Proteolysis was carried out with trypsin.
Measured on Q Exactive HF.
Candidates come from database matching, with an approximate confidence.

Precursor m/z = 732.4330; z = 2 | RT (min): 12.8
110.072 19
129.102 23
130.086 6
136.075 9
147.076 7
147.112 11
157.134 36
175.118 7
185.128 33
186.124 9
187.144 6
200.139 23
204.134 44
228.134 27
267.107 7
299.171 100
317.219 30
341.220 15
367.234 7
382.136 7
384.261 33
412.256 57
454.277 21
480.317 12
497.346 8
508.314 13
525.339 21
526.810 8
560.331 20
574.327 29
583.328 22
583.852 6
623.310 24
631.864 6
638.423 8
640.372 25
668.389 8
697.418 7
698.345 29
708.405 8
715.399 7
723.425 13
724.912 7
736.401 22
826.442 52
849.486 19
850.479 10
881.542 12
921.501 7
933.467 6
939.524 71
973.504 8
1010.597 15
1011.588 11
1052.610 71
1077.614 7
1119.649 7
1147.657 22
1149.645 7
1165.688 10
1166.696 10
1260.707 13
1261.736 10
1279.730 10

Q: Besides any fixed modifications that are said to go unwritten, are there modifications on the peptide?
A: No, there is none to report.

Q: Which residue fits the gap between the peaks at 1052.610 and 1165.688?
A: For a gap of 113.078, the match is leucine or isoleucine (L/I), with residue mass 113.084.

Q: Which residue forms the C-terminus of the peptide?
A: Lysine (K).

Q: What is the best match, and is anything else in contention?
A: ALNILLKDEHIGK
Confidence: 99%
Lower-ranked matches: none in contention

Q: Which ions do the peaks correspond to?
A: [(299.171, "b3"), (939.524, "y8"), (1052.610, "y9"), (412.256, "b4"), (826.442, "y7"), (204.134, "y2"), (157.134, "a2"), (185.128, "b2"), (384.261, "a4"), (317.219, "y3"), (698.345, "y6"), (574.327, "b10++"), (228.134, "internal LN"), (640.372, "y11++"), (200.139, "internal LN-CO"), (129.102, "y1-H2O"), (1147.657, "b10"), (525.339, "b5"), (454.277, "y4"), (110.072, "imm. H"), (1010.597, "b9"), (341.220, "internal LNI"), (723.425, "prec-H2O++"), (508.314, "b5-NH3"), (881.542, "b8"), (147.112, "y1"), (1166.696, "y10 13C"), (1165.688, "y10"), (1279.730, "y11"), (1261.736, "y11-H2O"), (186.124, "y2-H2O"), (526.810, "y9++"), (497.346, "a5"), (638.423, "b6"), (382.136, "internal DEH"), (267.107, "internal EH"), (1119.649, "a10"), (130.086, "y1-NH3"), (631.864, "y11-NH3++")]